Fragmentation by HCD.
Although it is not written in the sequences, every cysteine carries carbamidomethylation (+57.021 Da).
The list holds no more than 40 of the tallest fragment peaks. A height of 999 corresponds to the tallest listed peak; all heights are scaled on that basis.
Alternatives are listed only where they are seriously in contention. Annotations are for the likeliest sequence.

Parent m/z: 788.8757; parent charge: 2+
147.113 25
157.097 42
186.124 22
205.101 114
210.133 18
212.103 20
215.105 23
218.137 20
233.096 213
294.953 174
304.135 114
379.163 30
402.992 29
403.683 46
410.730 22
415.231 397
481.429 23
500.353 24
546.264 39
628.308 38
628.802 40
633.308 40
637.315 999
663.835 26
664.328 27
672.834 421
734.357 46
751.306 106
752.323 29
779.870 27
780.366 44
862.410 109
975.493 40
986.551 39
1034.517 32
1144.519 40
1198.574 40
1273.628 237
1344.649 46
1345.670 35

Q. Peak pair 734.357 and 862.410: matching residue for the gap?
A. Here the gap is 128.053, a match for glutamine (Q) with its residue mass of 128.059.

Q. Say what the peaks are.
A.
ion	m/z
y1	147.113
a2	205.101
int. PN	212.103
b2	233.096
b3	304.135
y4	415.231
y12-H2O++	628.308
y12-NH3++	628.802
y6	633.308
y12++	637.315
y13-H2O++	663.835
y13-NH3++	664.328
y13++	672.834
y7	734.357
precursor-H2O++	779.870
precursor-NH3++	780.366
y8	862.410
y9	975.493
b11-H2O	1144.519
y12	1273.628
y13	1344.649

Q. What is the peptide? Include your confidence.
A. TMAPNSLQTSMPGNK 99%

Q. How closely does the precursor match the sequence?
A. The error is -1.1 ppm, given a calculated m/z of 788.8765.

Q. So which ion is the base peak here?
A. The peak at m/z 637.315 is y12++: the last 12 residues (PNSLQTSMPGNK), charge 2+.

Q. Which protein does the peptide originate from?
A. Ameloblastin (AMBN, Q9NP70), residues 417 to 431.

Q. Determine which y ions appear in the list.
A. y1, y4, y6, y7, y8, y9, y12 and y13.